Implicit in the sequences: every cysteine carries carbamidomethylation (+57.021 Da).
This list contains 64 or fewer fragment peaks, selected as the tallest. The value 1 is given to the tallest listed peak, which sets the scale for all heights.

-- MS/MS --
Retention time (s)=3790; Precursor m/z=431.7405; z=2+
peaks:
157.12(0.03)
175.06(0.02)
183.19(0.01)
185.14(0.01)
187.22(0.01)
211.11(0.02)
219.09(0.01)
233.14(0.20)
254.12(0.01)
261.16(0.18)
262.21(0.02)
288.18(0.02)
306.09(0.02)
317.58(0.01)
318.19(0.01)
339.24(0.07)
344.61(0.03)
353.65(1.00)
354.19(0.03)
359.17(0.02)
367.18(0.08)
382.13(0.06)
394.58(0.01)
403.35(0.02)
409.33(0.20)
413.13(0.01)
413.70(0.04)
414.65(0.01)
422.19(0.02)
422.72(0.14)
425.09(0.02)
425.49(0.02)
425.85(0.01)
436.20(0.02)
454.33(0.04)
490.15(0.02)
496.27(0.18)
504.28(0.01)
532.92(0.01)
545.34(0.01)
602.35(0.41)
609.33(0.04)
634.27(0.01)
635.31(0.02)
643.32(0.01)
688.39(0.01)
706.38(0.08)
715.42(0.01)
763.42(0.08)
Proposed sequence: VGPLSFSR
Confidence in the match: confident, 99%
Runners-up: none in contention
Modified residues: none; Monoisotopic mass: 861.4709 Da; Mass error: -5.1 ppm; Explained intensity: 60%; Bond coverage: 7 of 7; Protein match: AAA+ ATPase domain-containing protein (AB1Y20_020732, A0AB34JW07); Location: 641-648; Precursor neutral mass: 861.466 Da; Residues the ladder does not order: none
Annotation: 175.06 -> y1; 262.21 -> y2; 339.24 -> a4; 353.65 -> y6 2+; 367.18 -> b4; 382.13 -> y7 2+; 409.33 -> y3; 422.72 -> p-H2O 2+; 454.33 -> b5; 496.27 -> y4; 609.33 -> y5; 706.38 -> y6; 763.42 -> y7

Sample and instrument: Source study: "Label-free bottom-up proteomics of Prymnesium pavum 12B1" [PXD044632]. Sample source (organism): Prymnesium parvum. Experimental condition: strain: 12B1; material: lyophilized cell pellet; extract: tryptic peptides (urea/SDS lysate). The proteins were cleaved with trypsin. Measured on Orbitrap Fusion (CID). Expect fragment mass errors of up to 0.5 m/z.